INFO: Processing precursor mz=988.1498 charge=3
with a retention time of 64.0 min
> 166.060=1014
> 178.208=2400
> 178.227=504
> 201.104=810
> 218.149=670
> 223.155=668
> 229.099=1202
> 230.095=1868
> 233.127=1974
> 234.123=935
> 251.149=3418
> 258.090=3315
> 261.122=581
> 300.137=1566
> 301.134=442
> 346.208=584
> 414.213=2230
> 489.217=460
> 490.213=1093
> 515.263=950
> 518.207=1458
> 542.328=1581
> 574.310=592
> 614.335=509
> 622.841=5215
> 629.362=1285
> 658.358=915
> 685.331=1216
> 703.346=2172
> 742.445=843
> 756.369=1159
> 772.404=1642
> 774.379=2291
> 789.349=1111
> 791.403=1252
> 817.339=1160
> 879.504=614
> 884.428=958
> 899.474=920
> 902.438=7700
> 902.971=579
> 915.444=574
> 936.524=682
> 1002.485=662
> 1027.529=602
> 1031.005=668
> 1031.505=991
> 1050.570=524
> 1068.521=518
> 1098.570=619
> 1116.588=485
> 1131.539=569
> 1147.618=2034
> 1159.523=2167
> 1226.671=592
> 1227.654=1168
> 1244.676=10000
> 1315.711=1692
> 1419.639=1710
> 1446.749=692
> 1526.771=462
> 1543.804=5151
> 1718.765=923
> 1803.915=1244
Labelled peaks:
- y2, 218.15
- y3, 346.21
- y5, 542.33
- y6, 629.36
- y7, 742.45
- y8, 879.50
- y9, 936.52
- y10, 1050.57
- y11, 1147.62
- y11²⁺, 574.31
- y12, 1244.68
- y12²⁺, 622.84
- y13, 1315.71
- y13²⁺, 658.36
- y14, 1446.75
- y15, 1543.80
- y15²⁺, 772.40
- y17, 1803.92
- y19²⁺, 1031.01
- b2, 251.15
- b3, 414.21
- b4, 515.26
- b6, 703.35
- b7, 774.38
- b8, 902.44
- b10, 1159.52
- b12, 1419.64
- b15, 1718.77
- y12-H2O, 1226.67
- y12-NH3, 1227.65
- y12-NH3²⁺, 614.34
- y15-NH3, 1526.77
- b6-H2O, 685.33
- b7-H2O, 756.37
- b8-H2O, 884.43
- a2, 223.16
- PM-CO internal, 201.10
- PM internal, 229.10
- PC(+57.02)-CO internal, 230.10
- PY-CO internal, 233.13
- PC(+57.02) internal, 258.09
- PY internal, 261.12
- PMA internal, 300.14
- PYPM internal, 489.22
- PC(+57.02)PY internal, 518.21
- y19²⁺ M+1, 1031.51
Hits:
1. IHYTSTAQPC(+57.02)PYPMAPPNGHLSPVQAK (prob. 99%)
Bonds covered: 20 of 26

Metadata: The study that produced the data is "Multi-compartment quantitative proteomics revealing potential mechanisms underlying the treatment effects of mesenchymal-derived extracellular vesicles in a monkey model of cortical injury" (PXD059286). Organism(s): Macaca mulatta. Recorded for this sample: material: depleted plasma; health: cortical injury of primary motor cortex; time: 14 days after injury (before second infusion). The proteins had been digested by trypsin. MS/MS on Orbitrap Fusion Lumos, fragmentation by HCD.